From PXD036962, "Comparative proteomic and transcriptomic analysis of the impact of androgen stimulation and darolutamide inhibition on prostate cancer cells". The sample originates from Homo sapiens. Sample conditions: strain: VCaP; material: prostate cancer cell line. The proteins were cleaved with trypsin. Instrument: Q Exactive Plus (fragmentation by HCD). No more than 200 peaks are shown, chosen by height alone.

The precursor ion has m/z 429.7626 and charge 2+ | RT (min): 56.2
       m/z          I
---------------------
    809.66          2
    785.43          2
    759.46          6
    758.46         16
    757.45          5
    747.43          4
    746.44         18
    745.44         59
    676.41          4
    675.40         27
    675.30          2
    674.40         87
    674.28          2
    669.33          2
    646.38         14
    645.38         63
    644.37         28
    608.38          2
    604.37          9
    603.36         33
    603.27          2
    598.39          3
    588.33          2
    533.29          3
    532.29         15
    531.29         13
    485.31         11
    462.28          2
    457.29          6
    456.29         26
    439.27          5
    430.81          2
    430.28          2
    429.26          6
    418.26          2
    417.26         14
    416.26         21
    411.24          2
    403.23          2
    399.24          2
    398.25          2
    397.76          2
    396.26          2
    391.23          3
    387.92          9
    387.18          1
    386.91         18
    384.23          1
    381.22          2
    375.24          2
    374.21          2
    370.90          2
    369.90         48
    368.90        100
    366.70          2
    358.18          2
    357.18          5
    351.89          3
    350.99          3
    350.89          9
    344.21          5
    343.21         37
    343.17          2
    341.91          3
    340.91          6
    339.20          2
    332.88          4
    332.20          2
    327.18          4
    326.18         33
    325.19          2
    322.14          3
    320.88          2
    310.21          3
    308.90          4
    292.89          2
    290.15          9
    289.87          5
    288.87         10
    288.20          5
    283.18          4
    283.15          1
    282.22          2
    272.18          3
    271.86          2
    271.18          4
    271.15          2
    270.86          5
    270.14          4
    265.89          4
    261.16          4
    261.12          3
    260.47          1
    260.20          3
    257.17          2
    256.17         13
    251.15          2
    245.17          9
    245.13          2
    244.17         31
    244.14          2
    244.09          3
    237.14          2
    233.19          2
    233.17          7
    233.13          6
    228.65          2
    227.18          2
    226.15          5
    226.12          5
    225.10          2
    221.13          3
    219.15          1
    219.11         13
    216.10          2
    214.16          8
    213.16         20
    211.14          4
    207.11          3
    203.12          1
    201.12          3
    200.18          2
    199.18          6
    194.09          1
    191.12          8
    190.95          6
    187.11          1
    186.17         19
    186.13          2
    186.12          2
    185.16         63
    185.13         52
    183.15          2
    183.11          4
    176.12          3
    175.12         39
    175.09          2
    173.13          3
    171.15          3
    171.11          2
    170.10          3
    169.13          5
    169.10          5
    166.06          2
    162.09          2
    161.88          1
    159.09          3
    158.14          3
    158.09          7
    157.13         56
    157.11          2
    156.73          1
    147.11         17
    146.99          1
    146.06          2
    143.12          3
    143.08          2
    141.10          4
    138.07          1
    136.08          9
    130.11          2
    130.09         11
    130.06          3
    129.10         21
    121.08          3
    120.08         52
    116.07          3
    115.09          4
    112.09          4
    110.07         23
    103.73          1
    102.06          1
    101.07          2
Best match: IAAFLPAR [0.99]
Elemental formula: C41H67N11O9
Monoisotopic mass: 857.5123 Da
Mass error: -1.9 ppm
Bonds covered: 6 of 7
Protein match: Trinucleotide repeat-containing gene 18 protein (TNRC18, O15417)
Location: 2778-2785
Taxon: Homo sapiens
Peaks accounted for: imm(R-NH3) (112.09) | imm(F) (120.08) | imm(F) 13C (121.08) | y1-H2O (157.11) | a2 (157.13) | y1-NH3 (158.09) | a2 13C (158.14) | y1 (175.12) | y1 13C (176.12) | b2 (185.13) | b2 13C (186.13) | y4(2+) (228.65) | b3 (256.17) | b3 13C (257.17) | int(AAF) (290.15) | y3-NH3 (326.18) | y3-NH3 13C (327.18) | int(AFL) (332.20) | y3 (343.21) | y3 13C (344.21) | a4 (375.24) | b4 (403.23) | y4-NH3 (439.27) | y4 (456.29) | y4 13C (457.29) | y5 (603.36) | y5 13C (604.37) | y6 (674.40) | y6 13C (675.40) | y6 13C2 (676.41) | y7 (745.44) | y7 13C (746.44)